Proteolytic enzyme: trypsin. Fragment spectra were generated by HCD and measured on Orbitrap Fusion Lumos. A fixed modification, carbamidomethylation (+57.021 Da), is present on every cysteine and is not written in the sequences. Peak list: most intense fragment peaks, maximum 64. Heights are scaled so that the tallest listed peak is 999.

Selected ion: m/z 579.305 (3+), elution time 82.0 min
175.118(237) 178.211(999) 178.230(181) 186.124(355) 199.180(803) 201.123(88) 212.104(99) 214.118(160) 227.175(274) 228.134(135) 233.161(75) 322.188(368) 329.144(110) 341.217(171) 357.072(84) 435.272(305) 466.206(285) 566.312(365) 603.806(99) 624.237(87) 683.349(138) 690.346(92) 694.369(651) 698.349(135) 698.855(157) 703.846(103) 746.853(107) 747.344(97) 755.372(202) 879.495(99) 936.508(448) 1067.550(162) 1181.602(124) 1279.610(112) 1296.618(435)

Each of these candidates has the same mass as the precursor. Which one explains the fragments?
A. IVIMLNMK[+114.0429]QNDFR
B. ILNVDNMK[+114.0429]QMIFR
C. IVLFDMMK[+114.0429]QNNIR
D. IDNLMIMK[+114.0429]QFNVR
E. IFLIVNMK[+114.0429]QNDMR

Choice B (ILNVDNMK[+114.0429]QMIFR).

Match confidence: 0.99
What each peak is: 199.18 [a2], 694.37 [y5], 936.51 [y6], 1296.62 [y9], 322.19 [y2], 566.31 [y4], 186.12 [internal NV-CO], 435.27 [y3], 227.18 [b2], 175.12 [y1], 755.37 [y11^2], 341.22 [b3], 1067.55 [y7], 214.12 [internal NV], 698.86 [b11-H2O^2], 228.13 [internal LN], 698.35 [y10^2], 1181.60 [y8], 329.14 [internal NVD], 746.85 [y11-NH3^2]